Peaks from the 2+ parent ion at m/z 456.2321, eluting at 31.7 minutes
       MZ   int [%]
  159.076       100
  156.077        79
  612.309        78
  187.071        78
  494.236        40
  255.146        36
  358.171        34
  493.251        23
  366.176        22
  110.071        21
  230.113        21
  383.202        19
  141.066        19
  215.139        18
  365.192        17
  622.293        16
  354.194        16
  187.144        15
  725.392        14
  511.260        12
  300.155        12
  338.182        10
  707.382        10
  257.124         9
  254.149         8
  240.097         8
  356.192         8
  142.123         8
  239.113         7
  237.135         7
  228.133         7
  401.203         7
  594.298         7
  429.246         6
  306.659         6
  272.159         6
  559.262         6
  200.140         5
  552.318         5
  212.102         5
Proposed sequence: DALTQQVH (99%)
PTMs: none; Precursor mass error: -1.3 ppm; Share of listed intensity explained: 89%; Bond coverage: 6 of 7; Source protein: Protein sprouty homolog 2 (SPRY2, O43597); Location: 32-39; Stretches of unproven order: D1-A2
Fragment matches: a2 159.08, y1 156.08, y5 612.31, b2 187.07, y4-NH3 494.24, y2 255.15, TQQ internal 358.17, y4-H2O 493.25, y3-NH3 366.18, immonium H 110.07, TQ internal 230.11, y3 383.20, LT internal 215.14, y3-H2O 365.19, y6-H2O(2+) 354.19, LT-CO internal 187.14, y6 725.39, y4 511.26, b3 300.16, y6-H2O 707.38, QQ internal 257.12, QQV internal 356.19, y2-H2O 237.14, QV internal 228.13, b4 401.20, y5-H2O 594.30, y5(2+) 306.66, a3 272.16, QV-CO internal 200.14, TQ-H2O internal 212.10

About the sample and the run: The sample was taken from Homo sapiens. Fragment ions were generated by HCD.